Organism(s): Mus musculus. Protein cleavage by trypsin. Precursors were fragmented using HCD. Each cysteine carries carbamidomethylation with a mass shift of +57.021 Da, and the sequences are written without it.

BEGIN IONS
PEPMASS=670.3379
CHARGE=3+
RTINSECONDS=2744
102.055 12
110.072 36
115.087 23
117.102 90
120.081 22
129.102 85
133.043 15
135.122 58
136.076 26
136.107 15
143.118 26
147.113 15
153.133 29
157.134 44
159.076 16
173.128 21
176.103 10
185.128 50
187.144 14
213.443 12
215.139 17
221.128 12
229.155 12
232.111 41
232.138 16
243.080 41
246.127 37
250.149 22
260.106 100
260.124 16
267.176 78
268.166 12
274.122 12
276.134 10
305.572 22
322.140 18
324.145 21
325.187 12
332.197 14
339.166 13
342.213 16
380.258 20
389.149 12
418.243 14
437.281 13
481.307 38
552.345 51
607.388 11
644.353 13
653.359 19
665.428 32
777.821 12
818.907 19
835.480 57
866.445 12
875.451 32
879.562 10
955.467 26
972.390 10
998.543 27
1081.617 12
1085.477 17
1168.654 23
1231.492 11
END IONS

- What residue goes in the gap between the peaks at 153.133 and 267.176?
  Gap of 114.043 observed, consistent with residue mass 114.043 for asparagine (N).

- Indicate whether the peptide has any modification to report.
  The answer is yes: a heavy SILAC label on K18.

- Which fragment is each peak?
  153.133 (y1) | 267.176 (y2) | 380.258 (y3) | 481.307 (y4) | 552.345 (y5) | 665.428 (y6) | 879.562 (y8) | 1081.617 (y10) | 1168.654 (y11) | 653.359 (y12^2) | 818.907 (y15^2) | 875.451 (y16^2) | 955.467 (y17^2) | 260.106 (b2) | 1231.492 (b11) | 135.122 (y1-H2O) | 136.107 (y1-NH3) | 250.149 (y2-NH3) | 268.166 (y5-NH3^2) | 644.353 (y12-H2O^2) | 866.445 (y16-H2O^2) | 232.111 (a2) | 389.149 (internal-CID) | 102.055 (immonium E) | 110.072 (immonium H) | 133.043 (immonium C(cam))

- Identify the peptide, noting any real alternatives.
  VCIDSEHSSDTLLATLNK(+6) (prob. 0.99)

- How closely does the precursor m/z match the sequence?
  Taking 670.3366 as the calculated m/z, the error equals +2.0 ppm.